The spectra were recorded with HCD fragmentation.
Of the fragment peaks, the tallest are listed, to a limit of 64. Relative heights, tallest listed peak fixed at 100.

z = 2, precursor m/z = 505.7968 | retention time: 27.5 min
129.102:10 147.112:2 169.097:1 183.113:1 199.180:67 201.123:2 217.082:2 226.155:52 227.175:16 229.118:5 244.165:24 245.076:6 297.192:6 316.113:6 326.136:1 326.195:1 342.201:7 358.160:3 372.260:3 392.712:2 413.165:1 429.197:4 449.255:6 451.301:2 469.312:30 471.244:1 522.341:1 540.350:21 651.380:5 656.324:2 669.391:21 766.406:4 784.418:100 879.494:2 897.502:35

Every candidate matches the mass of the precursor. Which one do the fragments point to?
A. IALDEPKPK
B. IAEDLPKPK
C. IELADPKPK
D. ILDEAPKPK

The answer is D. Count the b and y ions that match: 6 for A, 7 for B, 6 for C and 13 for D.

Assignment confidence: very strong
Identified fragments:
mz,ion
147.11,y1
244.17,y2
372.26,y3
469.31,y4
540.35,y5
669.39,y6
784.42,y7
392.71,y7++
897.50,y8
449.26,y8++
227.18,b2
342.20,b3
471.24,b4
129.10,y1-H2O
226.16,y2-H2O
451.30,y4-H2O
651.38,y6-H2O
326.20,y6-H2O++
766.41,y7-H2O
879.49,y8-H2O
199.18,a2
169.10,internal AP
201.12,internal LD-CO
217.08,internal DE-CO
229.12,internal LD
245.08,internal DE
297.19,internal APK
316.11,internal DEA
358.16,internal LDE
413.17,internal DEAP
429.20,internal LDEA